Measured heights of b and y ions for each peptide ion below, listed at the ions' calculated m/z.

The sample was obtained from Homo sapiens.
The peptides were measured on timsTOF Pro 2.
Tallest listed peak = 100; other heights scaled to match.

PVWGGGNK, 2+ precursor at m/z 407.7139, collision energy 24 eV
197.128 <6%> <b2>
261.156 <6%> <y2>
318.177 <13%> <y3>
375.199 <11%> <y4>
383.208 <7%> <b3>
432.220 <17%> <y5>
440.229 <4%> <b4>
497.251 <6%> <b5>
554.272 <5%> <b6>
618.299 <100%> <y6>
668.315 <3%> <b7>
717.368 <31%> <y7>

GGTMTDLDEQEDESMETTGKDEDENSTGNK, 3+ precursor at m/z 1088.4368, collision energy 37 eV
318.177 <62%> <y3>
448.186 <68%> <b5>
563.213 <87%> <b6>
676.297 <100%> <b7>
920.367 <56%> <b9>
1043.921 <56%> <y19++>
1108.443 <59%> <y20++>
1172.472 <63%> <y21++>
1351.049 <13%> <y24++>
1459.086 <25%> <y26++>

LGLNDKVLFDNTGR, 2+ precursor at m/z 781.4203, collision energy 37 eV
232.140 <58%> <y2>
333.188 <100%> <y3>
398.240 <12%> <b4>
447.231 <43%> <y4>
513.267 <16%> <b5>
562.258 <32%> <y5>
641.362 <6%> <b6>
709.326 <31%> <y6>
740.430 <31%> <b7>
822.410 <35%> <y7>
853.514 <34%> <b8>
921.479 <38%> <y8>
1000.583 <6%> <b9>
1049.574 <31%> <y9>
1115.609 <44%> <b10>
1164.601 <6%> <y10>
1278.644 <6%> <y11>

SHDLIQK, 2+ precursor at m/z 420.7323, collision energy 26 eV
225.098 <21%> <b2>
275.171 <17%> <y2>
340.125 <30%> <b3>
388.255 <19%> <y3>
453.209 <47%> <b4>
501.340 <9%> <y4>
566.293 <38%> <b5>
616.366 <100%> <y5>
694.352 <4%> <b6>

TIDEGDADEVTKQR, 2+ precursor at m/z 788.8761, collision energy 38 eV
303.178 <57%> <y2>
532.320 <56%> <y4>
631.389 <54%> <y5>
760.431 <38%> <y6>
817.321 <38%> <b8>
875.458 <51%> <y7>
946.495 <44%> <y8>
1045.432 <79%> <b10>
1061.522 <89%> <y9>
1118.544 <56%> <y10>
1247.586 <88%> <y11>
1362.613 <100%> <y12>

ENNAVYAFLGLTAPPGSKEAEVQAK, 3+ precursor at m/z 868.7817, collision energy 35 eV
244.093 <23%> <b2>
358.136 <25%> <b3>
429.173 <54%> <b4>
495.267 <33%> <y9++>
528.241 <66%> <b5>
620.830 <36%> <y12++>
656.349 <42%> <y13++>
691.305 <77%> <b6>
706.873 <39%> <y14++>
762.342 <27%> <b7>
763.415 <42%> <y15++>
774.399 <23%> <y7>
791.925 <64%> <y16++>
848.467 <23%> <y17++>
909.410 <24%> <b8>
922.002 <48%> <y18++>
957.520 <58%> <y19++>
1022.494 <23%> <b9>
1039.052 <100%> <y20++>
1079.516 <21%> <b10>
1080.534 <9%> <b21++>
1088.586 <29%> <y21++>
1124.105 <4%> <y22++>
1181.126 <17%> <y23++>
1192.600 <25%> <b11>
1194.098 <20%> <b23++>
1240.653 <9%> <y12>
1311.690 <20%> <y13>
1412.738 <9%> <y14>
1461.737 <18%> <b14>

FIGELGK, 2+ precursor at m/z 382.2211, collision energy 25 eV
204.134 <13%> <y2>
261.160 <8%> <b2>
317.218 <35%> <y3>
318.181 <11%> <b3>
446.261 <5%> <y4>
447.224 <11%> <b4>
503.282 <100%> <y5>
616.366 <32%> <y6>

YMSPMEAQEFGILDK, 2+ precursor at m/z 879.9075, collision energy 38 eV
262.140 <39%> <y2>
295.111 <70%> <b2>
375.224 <90%> <y3>
382.143 <100%> <b3>
488.308 <40%> <y4>
545.329 <68%> <y5>
610.236 <35%> <b5>
692.398 <40%> <y6>
739.279 <45%> <b6>
810.316 <20%> <b7>
821.440 <81%> <y7>
938.375 <17%> <b8>
949.499 <75%> <y8>
1020.536 <54%> <y9>
1067.417 <44%> <b9>
1149.579 <37%> <y10>
1214.486 <12%> <b10>
1271.507 <43%> <b11>
1280.619 <26%> <y11>
1377.672 <40%> <y12>
1384.591 <36%> <b12>
1464.704 <44%> <y13>
1497.675 <47%> <b13>

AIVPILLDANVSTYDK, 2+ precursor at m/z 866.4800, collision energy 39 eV
284.197 <100%> <b3>
381.250 <49%> <b4>
494.334 <65%> <b5>
526.251 <35%> <y4>
607.418 <48%> <b6>
613.283 <52%> <y5>
712.351 <64%> <y6>
720.502 <28%> <b7>
826.394 <52%> <y7>
835.529 <22%> <b8>
897.431 <46%> <y8>
906.566 <17%> <b9>
1012.458 <67%> <y9>
1020.609 <20%> <b10>
1119.677 <6%> <b11>
1125.542 <40%> <y10>
1206.709 <18%> <b12>
1238.626 <51%> <y11>
1448.763 <56%> <y13>

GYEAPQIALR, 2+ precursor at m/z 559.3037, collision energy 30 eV
221.092 <38%> <b2>
288.203 <13%> <y2>
350.135 <20%> <b3>
359.240 <24%> <y3>
421.172 <14%> <b4>
472.324 <16%> <y4>
600.383 <16%> <y5>
646.283 <21%> <b6>
697.436 <100%> <y6>
759.367 <9%> <b7>
768.473 <45%> <y7>
897.515 <15%> <y8>

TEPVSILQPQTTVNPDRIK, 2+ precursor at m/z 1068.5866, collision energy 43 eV
416.298 <93%> <y3>
427.219 <17%> <b4>
531.325 <20%> <y4>
628.378 <100%> <y5>
740.419 <42%> <b7>
742.421 <85%> <y6>
868.477 <75%> <b8>
1043.584 <25%> <y9>
1268.696 <62%> <y11>